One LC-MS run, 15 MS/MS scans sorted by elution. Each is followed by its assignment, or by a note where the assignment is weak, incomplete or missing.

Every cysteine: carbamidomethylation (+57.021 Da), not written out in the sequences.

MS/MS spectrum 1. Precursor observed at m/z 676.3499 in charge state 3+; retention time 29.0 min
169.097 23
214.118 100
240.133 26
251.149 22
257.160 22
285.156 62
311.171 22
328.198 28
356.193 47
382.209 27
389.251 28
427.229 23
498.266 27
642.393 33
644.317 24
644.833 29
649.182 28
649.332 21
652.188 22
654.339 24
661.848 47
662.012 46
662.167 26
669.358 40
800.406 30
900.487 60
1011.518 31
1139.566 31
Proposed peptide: AAAAAAAAATEQQGSNGPVK(gg)K with an M+1 precursor (85%) or AAAAAAAAATEQQGSNGPVKK(gg) with an M+1 precursor (5%)
The site of the modification is ambiguous.
Calculated monoisotopic mass: 2025.0239 Da | Residues whose order the peaks leave open: A8-Q13, G14-N16, G17-V19, K20-K21
Interpreted peaks, taking the likeliest candidate:
389.251	y2
642.393	y5
900.487	y8
800.406	y15^2
214.118	b3
285.156	b4
356.193	b5
427.229	b6
498.266	b7
1011.518	y9-NH3
257.160	a4
328.198	a5

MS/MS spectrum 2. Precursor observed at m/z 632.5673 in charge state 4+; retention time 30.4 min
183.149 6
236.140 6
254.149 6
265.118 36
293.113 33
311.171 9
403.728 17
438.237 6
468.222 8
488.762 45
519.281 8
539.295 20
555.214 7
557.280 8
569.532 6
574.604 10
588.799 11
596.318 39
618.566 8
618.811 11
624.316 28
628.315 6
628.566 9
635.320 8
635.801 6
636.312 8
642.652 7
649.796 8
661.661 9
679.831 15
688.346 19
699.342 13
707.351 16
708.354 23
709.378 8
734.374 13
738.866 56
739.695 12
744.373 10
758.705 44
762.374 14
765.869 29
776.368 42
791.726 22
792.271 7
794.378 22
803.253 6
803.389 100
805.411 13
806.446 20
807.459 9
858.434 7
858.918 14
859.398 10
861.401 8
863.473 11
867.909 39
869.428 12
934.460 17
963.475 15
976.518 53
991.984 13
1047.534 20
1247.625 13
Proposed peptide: GPVGPHGPP(ox)GKDGTSGHP(ox)GPIGPP(ox)GPR (70%) or none of these (30%)
Interpreted peaks:
539.295	y5
596.318	y6
806.446	y8
403.728	y8^2
863.473	y9
976.518	y10
488.762	y10^2
708.354	y15^2
765.869	y16^2
858.434	y18^2
963.475	y20^2
642.652	y20^3
991.984	y21^2
661.661	y21^3
707.351	y22^3
739.695	y23^3
758.705	y24^3
791.726	y25^3
254.149	b3
311.171	b4
869.428	b10
776.368	b17^2
861.401	b19^2
574.604	b19^3
699.342	y15-H2O^2
236.140	b3-H2O
628.315	precursor-NH3^4
438.237	int(P(ox)GPIG)
628.566	precursor-NH3^4+i

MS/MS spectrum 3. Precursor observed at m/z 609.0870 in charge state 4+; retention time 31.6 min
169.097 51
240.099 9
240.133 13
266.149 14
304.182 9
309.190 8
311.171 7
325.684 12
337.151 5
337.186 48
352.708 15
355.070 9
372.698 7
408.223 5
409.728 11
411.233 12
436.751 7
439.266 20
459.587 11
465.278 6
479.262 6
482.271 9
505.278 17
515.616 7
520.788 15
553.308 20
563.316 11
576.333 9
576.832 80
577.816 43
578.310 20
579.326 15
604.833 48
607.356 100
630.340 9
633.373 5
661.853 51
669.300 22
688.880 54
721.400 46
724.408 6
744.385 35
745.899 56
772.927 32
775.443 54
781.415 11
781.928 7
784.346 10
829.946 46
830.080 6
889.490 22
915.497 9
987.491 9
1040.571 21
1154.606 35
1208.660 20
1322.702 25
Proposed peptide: K(gg)PAAAPAPAPAPAPAPAKPK(gg)EEK (50%) or KPAAAPAPAPAPAPAPAK(gg)PK(gg)EEK (10%) or none of these (40%)
The site of the modification is ambiguous.
Interpreted peaks, taking the likeliest candidate:
744.385	y5
372.698	y5^2
436.751	y6^2
1040.571	y8
520.788	y8^2
1208.660	y10
604.833	y10^2
688.880	y12^2
459.587	y12^3
724.408	y13^2
772.927	y14^2
515.616	y14^3
411.233	b3
482.271	b4
553.308	b5
325.684	b6^2
721.400	b7
409.728	b8^2
889.490	b9
577.816	b12^2
1322.702	b14
661.853	b14^2
745.899	b16^2
781.415	b17^2
169.097	int(PA)
240.133	int(PAA)
266.149	int(PAP)
311.171	int(PAAA)
337.186	int(APAP)
408.223	int(PAAAP)
465.278	int(PAPAK)
479.262	int(PAAAPA)
505.278	int(PAPAPA)

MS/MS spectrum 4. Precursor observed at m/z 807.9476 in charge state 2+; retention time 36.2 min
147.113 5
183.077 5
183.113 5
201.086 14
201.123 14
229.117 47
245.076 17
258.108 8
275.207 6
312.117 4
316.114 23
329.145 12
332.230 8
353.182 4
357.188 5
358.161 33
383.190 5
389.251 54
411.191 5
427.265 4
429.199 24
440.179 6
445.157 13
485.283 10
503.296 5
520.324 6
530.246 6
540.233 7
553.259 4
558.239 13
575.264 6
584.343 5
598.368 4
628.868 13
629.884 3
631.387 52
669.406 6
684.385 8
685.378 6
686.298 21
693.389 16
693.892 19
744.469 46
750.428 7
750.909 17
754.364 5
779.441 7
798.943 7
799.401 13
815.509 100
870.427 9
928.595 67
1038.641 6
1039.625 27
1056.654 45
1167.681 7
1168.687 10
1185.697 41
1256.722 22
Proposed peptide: LDEAEQLALK(gg)GGKK with an M+1 precursor (50%) or LDEAEQIALK(gg)GGKK with an M+1 precursor (50%)
I/L variants: identical fragment masses.
Interpreted peaks, taking the likeliest candidate:
147.113	y1
275.207	y2
332.230	y3
389.251	y4
631.387	y5
744.469	y6
815.509	y7
928.595	y8
1056.654	y9
1185.697	y10
1256.722	y11
628.868	y11^2
693.389	y12^2
750.909	y13^2
229.117	b2
358.161	b3
429.199	b4
558.239	b5
686.298	b6
870.427	b8
1039.625	y9-NH3
520.324	y9-NH3^2
1167.681	y10-H2O
1168.687	y10-NH3
584.343	y10-H2O^2
684.385	y12-H2O^2
411.191	b4-H2O
540.233	b5-H2O
201.123	a2
530.246	a5
798.943	precursor-NH3^2
183.077	int(EA-H2O)
201.086	int(EA)
245.076	int(DE)
258.108	int(EQ)
316.114	int(DEA)
329.145	int(AEQ)
357.188	int(K(gg)GG)
427.265	int(ALK(gg))
445.157	int(DEAE)
485.283	int(K(gg)GGK)
693.892	y12^2+i

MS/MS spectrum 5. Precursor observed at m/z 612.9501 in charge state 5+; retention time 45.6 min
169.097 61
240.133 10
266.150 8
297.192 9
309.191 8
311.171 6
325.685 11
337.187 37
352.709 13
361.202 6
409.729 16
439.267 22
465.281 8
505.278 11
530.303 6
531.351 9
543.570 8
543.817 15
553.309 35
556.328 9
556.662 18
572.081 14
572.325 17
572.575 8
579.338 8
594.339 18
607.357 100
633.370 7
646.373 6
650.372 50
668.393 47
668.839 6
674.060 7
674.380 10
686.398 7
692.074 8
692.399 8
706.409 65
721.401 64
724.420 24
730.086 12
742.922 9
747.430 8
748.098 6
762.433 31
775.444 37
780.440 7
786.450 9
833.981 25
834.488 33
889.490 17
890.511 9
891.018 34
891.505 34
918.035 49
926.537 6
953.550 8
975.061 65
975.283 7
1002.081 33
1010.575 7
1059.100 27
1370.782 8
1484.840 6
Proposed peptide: KPAAAPAPAPAPAPAPAKPK(gg)EEKIDLSAIK with an M+1 precursor (55%) or KPAAAPAPAPAPAPAPAKPKEEK(gg)IDLSAIK with an M+1 precursor (20%) or K(gg)PAAAPAPAPAPAPAPAKPKEEKIDLSAIK with an M+1 precursor (10%) or KPAAAPAPAPAPAPAPAK(gg)PKEEKIDLSAIK with an M+1 precursor (5%)
The site of the modification is ambiguous.
Interpreted peaks, taking the likeliest candidate:
531.351	y5
646.373	y6
1484.840	y12
742.922	y12^2
891.018	y15^2
594.339	y15^3
926.537	y16^2
975.061	y17^2
650.372	y17^3
1010.575	y18^2
674.060	y18^3
1059.100	y19^2
706.409	y19^3
730.086	y20^3
762.433	y21^3
297.192	b3
439.267	b5
607.357	b7
352.709	b8^2
775.444	b9
724.420	b17^2
833.981	y14-NH3^2
918.035	y16-NH3^2
1002.081	y18-NH3^2
686.398	b8-H2O
169.097	int(PA)
240.133	int(PAA)
266.150	int(PAP)
311.171	int(PAAA)
337.187	int(APAP)
465.281	int(PAPAK)
505.278	int(PAPAPA)
834.488	y14-NH3^2+i

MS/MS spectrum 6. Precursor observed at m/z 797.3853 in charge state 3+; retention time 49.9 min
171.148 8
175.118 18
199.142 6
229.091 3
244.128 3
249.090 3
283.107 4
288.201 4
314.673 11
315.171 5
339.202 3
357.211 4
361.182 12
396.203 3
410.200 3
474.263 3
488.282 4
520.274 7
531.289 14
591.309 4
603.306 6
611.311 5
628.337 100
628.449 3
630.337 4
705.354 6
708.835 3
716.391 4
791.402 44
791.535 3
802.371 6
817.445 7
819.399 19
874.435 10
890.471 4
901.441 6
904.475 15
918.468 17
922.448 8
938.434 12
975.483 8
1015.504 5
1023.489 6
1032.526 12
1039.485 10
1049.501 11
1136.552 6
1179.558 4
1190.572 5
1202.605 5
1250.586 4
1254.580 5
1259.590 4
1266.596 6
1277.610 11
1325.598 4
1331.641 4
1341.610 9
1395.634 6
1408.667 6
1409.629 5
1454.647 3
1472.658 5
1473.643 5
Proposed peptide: KDLYANNVFSGGTTMYPGIADR (75%) or none of these (25%)
Interpreted peaks:
175.118	y1
361.182	y3
474.263	y4
531.289	y5
628.337	y6
314.673	y6^2
791.402	y7
396.203	y7^2
922.448	y8
1023.489	y9
1325.598	y13
1472.658	y14
244.128	b2
357.211	b3
520.274	b4
591.309	b5
705.354	b6
819.399	b7
410.200	b7^2
918.468	b8
1266.596	b12
611.311	y6-NH3
1454.647	y14-H2O
339.202	b3-H2O
802.371	b7-NH3
901.441	b8-NH3
890.471	a8
229.091	int(NN)

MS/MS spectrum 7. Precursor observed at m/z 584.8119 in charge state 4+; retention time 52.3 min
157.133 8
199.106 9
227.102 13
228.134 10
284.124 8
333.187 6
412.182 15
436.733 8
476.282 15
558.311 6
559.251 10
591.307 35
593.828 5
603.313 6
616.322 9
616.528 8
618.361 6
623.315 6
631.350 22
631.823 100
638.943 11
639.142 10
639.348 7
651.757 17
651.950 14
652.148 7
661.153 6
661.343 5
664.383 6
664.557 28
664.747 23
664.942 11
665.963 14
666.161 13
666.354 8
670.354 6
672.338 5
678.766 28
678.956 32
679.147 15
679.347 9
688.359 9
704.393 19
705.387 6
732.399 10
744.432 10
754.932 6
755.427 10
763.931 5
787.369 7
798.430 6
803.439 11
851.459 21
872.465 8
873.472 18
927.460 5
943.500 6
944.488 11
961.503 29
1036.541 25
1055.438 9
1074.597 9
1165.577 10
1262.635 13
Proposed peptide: YK(gg)VLNASAIPEGQFIDSK(gg)K (75%) or none of these (25%)
Interpreted peaks:
476.282	y3
591.307	y4
704.393	y5
851.459	y6
1036.541	y8
1165.577	y9
1262.635	y10
631.823	y10^2
688.359	y11^2
618.361	b4
732.399	b5
803.439	b6
961.503	b8
1074.597	b9
679.347	b12^2
873.472	b15^2
623.315	y10-NH3^2
872.465	b7-H2O
436.733	b7-H2O^2
943.500	b8-H2O
944.488	b8-NH3
670.354	b12-H2O^2
199.106	int(PE-CO)
227.102	int(PE)
228.134	int(LN)
284.124	int(PEG)
412.182	int(PEGQ)
559.251	int(PEGQF)
672.338	int(PEGQFI)

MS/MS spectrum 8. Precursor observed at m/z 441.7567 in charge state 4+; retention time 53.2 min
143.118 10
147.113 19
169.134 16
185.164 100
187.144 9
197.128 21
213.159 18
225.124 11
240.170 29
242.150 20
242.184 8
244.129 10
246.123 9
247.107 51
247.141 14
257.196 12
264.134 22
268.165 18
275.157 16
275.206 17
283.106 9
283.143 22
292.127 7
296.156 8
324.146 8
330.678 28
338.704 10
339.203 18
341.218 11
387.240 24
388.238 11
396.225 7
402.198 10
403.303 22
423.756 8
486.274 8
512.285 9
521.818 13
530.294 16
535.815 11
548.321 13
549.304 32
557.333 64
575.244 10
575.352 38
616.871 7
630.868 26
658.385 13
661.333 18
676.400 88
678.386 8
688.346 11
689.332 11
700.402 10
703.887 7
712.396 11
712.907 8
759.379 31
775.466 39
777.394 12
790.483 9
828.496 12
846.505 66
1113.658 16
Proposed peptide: VIQYFAT(-h2o)IAVTGDKKK (90%)
Calculated monoisotopic mass: 1762.9982 Da | Residues whose order the peaks leave open: V1-I2, T7-I8, G12-D13
Interpreted peaks:
147.113	y1
275.206	y2
403.303	y3
575.352	y5
676.400	y6
338.704	y6^2
775.466	y7
388.238	y7^2
846.505	y8
423.756	y8^2
521.818	y10^2
1113.658	y11
557.333	y11^2
630.868	y12^2
712.396	y13^2
213.159	b2
341.218	b3
257.196	y2-H2O
658.385	y6-H2O
828.496	y8-H2O
703.887	y13-NH3^2
486.274	b4-H2O
185.164	a2
169.134	int(T(-h2o)I-CO)
197.128	int(T(-h2o)I)
242.150	int(IQ)
244.129	int(DK)
264.134	int(QY-CO)
268.165	int(AT(-h2o)I)
292.127	int(QY)
339.203	int(AT(-h2o)IA)
402.198	int(TGDK)

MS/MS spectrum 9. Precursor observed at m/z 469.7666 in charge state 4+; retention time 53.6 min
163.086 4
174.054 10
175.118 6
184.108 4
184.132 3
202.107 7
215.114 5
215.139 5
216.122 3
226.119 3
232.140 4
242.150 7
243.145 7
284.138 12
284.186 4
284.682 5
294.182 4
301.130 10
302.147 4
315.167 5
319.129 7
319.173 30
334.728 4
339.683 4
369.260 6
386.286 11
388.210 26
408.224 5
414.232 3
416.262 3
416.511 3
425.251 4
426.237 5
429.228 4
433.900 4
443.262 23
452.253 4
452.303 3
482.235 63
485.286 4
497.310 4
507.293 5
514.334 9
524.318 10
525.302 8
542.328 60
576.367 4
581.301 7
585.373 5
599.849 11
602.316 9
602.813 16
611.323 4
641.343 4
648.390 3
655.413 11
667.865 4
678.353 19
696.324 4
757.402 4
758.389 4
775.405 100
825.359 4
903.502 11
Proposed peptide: KNSLVLQW(kyn)KPPVYSGR (90%)
Calculated monoisotopic mass: 1875.0367 Da | Residues whose order the peaks leave open: K1-N2, S3-L4, Q7-W8
Interpreted peaks:
175.118	y1
232.140	y2
319.173	y3
482.235	y4
581.301	y5
678.353	y6
339.683	y6^2
775.405	y7
388.210	y7^2
903.502	y8
452.253	y8^2
611.323	y10^2
667.865	y11^2
243.145	b2
443.262	b4
542.328	b5
655.413	b6
599.849	b10^2
215.114	y2-NH3
302.147	y3-NH3
757.402	y7-H2O
758.389	y7-NH3
602.316	y10-H2O^2
602.813	y10-NH3^2
226.119	b2-NH3
425.251	b4-H2O
426.237	b4-NH3
524.318	b5-H2O
525.302	b5-NH3
514.334	a5
242.150	int(LQ)
294.182	int(PPV)
315.167	int(NSL)
414.232	int(NSLV)

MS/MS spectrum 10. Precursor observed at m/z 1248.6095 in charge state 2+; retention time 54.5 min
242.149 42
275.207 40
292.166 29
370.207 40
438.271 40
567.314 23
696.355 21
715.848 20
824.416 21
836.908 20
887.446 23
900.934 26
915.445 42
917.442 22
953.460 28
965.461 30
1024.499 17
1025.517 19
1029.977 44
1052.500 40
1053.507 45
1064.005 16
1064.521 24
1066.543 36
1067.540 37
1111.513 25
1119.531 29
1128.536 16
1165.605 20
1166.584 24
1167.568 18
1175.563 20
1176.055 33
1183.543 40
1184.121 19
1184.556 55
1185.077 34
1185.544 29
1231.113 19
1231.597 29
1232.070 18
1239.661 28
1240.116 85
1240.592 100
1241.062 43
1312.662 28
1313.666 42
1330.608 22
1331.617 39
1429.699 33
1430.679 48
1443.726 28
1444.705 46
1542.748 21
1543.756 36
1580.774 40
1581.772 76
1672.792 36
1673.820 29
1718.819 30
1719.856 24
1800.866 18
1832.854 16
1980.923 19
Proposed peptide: unknown

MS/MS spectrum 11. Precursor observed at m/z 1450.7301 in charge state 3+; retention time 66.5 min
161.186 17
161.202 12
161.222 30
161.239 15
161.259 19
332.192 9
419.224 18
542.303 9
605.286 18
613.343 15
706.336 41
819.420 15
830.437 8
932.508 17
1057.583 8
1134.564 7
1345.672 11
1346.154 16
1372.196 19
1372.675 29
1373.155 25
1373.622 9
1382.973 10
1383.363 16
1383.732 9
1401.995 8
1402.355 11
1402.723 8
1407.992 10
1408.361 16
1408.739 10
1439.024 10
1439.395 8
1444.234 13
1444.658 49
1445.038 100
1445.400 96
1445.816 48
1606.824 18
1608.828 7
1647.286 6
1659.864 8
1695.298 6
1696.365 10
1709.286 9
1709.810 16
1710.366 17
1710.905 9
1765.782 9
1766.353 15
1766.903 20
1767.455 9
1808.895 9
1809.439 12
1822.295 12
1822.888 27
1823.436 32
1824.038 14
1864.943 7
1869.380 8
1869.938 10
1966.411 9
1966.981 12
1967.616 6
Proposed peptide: (fo)-RCLFTLLGHLDYIRTTFFHHEYPWILSASDDQTIR (40%) or none of these (60%)
Interpreted peaks:
1709.810	y28^2
1766.353	y29^2
1822.888	y30^2
605.286	b4
706.336	b5
819.420	b6
932.508	b7
1864.943	y31-NH3^2
1445.038	precursor-NH3^3

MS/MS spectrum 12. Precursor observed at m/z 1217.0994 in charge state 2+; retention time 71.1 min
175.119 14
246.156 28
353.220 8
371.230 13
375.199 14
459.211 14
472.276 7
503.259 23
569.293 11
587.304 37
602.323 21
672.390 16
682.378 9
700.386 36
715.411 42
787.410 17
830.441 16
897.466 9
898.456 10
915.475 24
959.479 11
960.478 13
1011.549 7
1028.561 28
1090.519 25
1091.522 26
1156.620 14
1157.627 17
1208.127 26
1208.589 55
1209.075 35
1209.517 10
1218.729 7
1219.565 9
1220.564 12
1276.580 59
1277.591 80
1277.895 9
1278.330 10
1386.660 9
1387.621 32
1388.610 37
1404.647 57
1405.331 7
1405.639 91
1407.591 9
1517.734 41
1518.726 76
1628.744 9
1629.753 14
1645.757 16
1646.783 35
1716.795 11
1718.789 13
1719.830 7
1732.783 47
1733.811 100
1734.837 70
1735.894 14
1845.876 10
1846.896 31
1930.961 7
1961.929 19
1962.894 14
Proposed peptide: KLETDISQIQ(deam)GEMEDIVQEAR (60%) or none of these (40%)
Interpreted peaks:
175.119	y1
246.156	y2
375.199	y3
503.259	y4
602.323	y5
715.411	y6
830.441	y7
959.479	y8
1090.519	y9
1219.565	y10
1276.580	y11
1405.639	y12
1518.726	y13
1646.783	y14
1733.811	y15
1846.896	y16
1961.929	y17
371.230	b3
472.276	b4
587.304	b5
700.386	b6
787.410	b7
915.475	b8
1028.561	b9
1157.627	b10
1718.789	b15
1930.961	b17
1387.621	y12-H2O
1388.610	y12-NH3
1628.744	y14-H2O
1629.753	y14-NH3
1716.795	y15-NH3
353.220	b3-H2O
569.293	b5-H2O
682.378	b6-H2O
897.466	b8-H2O
898.456	b8-NH3
1011.549	b9-NH3
672.390	a6
1208.589	precursor-NH3^2
459.211	int(LETD)
960.478	y8+i
1091.522	y9+i
1220.564	y10+i
1277.591	y11+i

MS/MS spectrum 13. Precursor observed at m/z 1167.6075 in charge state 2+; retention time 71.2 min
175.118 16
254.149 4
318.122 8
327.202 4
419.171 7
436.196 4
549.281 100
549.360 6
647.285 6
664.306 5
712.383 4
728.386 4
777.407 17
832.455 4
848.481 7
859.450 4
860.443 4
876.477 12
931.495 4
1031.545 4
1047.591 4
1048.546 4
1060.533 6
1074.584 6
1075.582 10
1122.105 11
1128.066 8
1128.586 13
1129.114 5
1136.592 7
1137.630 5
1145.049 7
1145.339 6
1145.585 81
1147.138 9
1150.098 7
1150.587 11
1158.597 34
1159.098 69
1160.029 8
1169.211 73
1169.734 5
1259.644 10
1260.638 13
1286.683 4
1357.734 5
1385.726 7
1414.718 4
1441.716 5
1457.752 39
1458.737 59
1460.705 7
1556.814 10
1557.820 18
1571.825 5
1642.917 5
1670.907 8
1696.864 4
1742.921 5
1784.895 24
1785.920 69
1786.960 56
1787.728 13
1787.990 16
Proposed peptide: LTGMAFRVPTPN(deam)VSVVDLTCR (85%) or none of these (15%)
Calculated monoisotopic mass: 2333.1872 Da | Residues whose order the peaks leave open: L1-T2, G3-R7, P9-T10, P11-N12, S14-V15, T19-C20
Interpreted peaks:
175.118	y1
436.196	y3
549.281	y4
664.306	y5
1048.546	y9
1260.638	y11
1458.737	y13
1060.533	y19^2
777.407	b7
876.477	b8
1074.584	b10
1385.726	b13
1571.825	b15
1670.907	b16
1785.920	b17
318.122	y2-NH3
419.171	y3-NH3
647.285	y5-NH3
1441.716	y13-NH3
1696.864	y15-NH3
254.149	b3-H2O
859.450	b8-NH3
848.481	a8
1357.734	a13
1158.597	precursor-H2O^2
1159.098	precursor-NH3^2

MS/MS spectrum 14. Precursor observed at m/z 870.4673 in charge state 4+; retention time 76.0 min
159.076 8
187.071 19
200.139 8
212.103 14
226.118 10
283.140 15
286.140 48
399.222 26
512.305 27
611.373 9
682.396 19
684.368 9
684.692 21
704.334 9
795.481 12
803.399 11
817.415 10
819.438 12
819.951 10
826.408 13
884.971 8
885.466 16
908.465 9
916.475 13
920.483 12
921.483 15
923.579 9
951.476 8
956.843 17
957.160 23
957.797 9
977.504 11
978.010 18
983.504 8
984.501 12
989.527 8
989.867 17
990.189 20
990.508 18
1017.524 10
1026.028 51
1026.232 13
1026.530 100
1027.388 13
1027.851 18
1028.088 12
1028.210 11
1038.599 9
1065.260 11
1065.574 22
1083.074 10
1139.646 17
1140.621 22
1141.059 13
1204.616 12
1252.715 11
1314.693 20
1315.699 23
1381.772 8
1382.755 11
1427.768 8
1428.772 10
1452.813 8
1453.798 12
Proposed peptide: DAVLLVFANKQDLPN(deam)AMNAAEITDKLGLHSLR (75%) or DAVLLVFANKQ(deam)DLPNAMNAAEITDKLGLHSLR (10%) or DAVLLVFANKQDLPNAMN(deam)AAEITDKLGLHSLR (5%)
The site of the modification is ambiguous.
Interpreted peaks, taking the likeliest candidate:
682.396	y6
795.481	y7
923.579	y8
1038.599	y9
1139.646	y10
1252.715	y11
1381.772	y12
1452.813	y13
819.438	y15^2
884.971	y16^2
920.483	y17^2
978.010	y18^2
1026.530	y19^2
684.692	y19^3
1083.074	y20^2
1204.616	y22^2
803.399	y22^3
956.843	y26^3
1065.260	y29^3
187.071	b2
286.140	b3
399.222	b4
512.305	b5
611.373	b6
1314.693	b12
1427.768	b13
921.483	b17^2
989.867	b28^3
1017.524	y19-H2O^2
159.076	a2
885.466	y16^2+i
1315.699	b12+i
1428.772	b13+i

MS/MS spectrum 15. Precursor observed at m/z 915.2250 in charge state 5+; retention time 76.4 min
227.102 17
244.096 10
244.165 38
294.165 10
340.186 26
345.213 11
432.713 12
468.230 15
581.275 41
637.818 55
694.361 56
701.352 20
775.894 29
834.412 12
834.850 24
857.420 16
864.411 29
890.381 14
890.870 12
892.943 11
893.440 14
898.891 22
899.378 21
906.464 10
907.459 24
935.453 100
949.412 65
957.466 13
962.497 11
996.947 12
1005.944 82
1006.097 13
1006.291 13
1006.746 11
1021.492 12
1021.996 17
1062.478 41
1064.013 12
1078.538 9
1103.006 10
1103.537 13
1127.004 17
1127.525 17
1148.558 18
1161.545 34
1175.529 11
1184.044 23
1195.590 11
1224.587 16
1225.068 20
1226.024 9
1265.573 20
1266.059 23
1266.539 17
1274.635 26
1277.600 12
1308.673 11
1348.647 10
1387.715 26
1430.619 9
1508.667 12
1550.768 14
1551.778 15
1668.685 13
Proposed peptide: RHPYFYAPELLYYAEQYNEILTQCCAEADKESCLTPK with an M+1 precursor (80%) or RHPYFYAPELLYYAEQYN(deam)EILTQCCAEADKESCLTPK (5%) or none of these (15%)
Interpreted peaks, taking the likeliest candidate:
244.165	y2
345.213	y3
834.412	y7
962.497	y8
1148.558	y10
1277.600	y11
1348.647	y12
1508.667	y13
1668.685	y14
834.850	y14^2
898.891	y15^2
949.412	y16^2
1005.944	y17^2
1062.478	y18^2
1127.004	y19^2
1184.044	y20^2
1265.573	y21^2
294.165	b2
701.352	b5
864.411	b6
432.713	b6^2
935.453	b7
468.230	b7^2
1161.545	b9
581.275	b9^2
1274.635	b10
637.818	b10^2
1387.715	b11
694.361	b11^2
1550.768	b12
775.894	b12^2
857.420	b13^2
892.943	b14^2
957.466	b15^2
1021.492	b16^2
1103.006	b17^2
1224.587	b19^2
890.381	y15-NH3^2
996.947	y17-H2O^2
1175.529	y20-NH3^2
907.459	a7
227.102	int(PE)
340.186	int(PEL)
893.440	b14^2+i
1021.996	b16^2+i
1551.778	b12+i

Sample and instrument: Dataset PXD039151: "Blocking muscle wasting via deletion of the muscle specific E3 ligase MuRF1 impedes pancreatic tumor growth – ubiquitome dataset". organism=Mus musculus. Tibialis anterior muscles pooled per group (3-6 mice), proteins extracted and trypsin digested, diGly (K-ε-GG) peptides enriched with the PTMScan Ubiquitin Remnant Motif kit, LC-MS/MS on Orbitrap Fusion Lumos. The sample: material: tibialis anterior muscle (pooled); extract: diGly (K-ε-GG) ubiquitin remnant peptide enrichment. The protease here was trypsin. Spectra from Orbitrap Fusion Lumos, fragmentation method HCD.